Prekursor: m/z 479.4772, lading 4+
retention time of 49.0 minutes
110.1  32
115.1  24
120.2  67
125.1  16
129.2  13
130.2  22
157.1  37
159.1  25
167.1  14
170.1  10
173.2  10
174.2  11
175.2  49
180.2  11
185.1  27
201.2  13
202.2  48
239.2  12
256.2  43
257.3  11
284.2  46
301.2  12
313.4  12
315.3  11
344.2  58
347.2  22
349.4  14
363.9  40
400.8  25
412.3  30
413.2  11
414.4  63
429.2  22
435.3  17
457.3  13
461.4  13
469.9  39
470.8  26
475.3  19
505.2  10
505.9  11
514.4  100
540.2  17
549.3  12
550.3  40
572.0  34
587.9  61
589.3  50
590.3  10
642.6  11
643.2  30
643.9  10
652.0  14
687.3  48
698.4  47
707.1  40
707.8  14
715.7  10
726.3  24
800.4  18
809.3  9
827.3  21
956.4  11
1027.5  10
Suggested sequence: SNPWQQFAETHNKGDR
Reliability: 99%
Mods: none
Formula: C82H119N27O27
Calculated monoisotopic mass: 1913.8769 Da
Bond coverage: 11 of 15
Measured neutral mass: 1913.880 Da
Order taken from the database: S1-N2, P3-Q5, G14-D15
Annotation: 110.1 -> immonium H | 120.2 -> immonium F | 157.1 -> y(1)-H2O | 159.1 -> immonium W | 174.2 -> a(2) or y(3)^2+ | 175.2 -> y(1) | 185.1 -> b(2)-NH3 | 202.2 -> b(2) | 347.2 -> y(3) | 363.9 -> y(6)^2+ | 414.4 -> y(7)^2+ | 457.3 -> y(4)-H2O or a(4) | 475.3 -> y(4) | 514.4 -> y(9)^2+ | 572.0 -> y(14)^3+ | 587.9 -> y(10)^2+ | 589.3 -> y(5) | 590.3 -> y(5) iso1 | 652.0 -> y(11)^2+ | 726.3 -> y(6) | 809.3 -> y(7)-H2O or y(13)^2+ | 827.3 -> y(7) | 956.4 -> y(8) | 1027.5 -> y(9)

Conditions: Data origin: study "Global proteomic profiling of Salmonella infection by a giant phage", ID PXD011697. The material is from Salmonella phage SPN3US. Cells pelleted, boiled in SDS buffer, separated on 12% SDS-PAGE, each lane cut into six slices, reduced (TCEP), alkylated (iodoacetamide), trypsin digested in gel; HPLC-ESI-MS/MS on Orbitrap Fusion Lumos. The proteins underwent trypsin digestion. The experiment used Orbitrap Fusion Lumos as its mass spectrometer. Fragment tolerance: 0.5 m/z.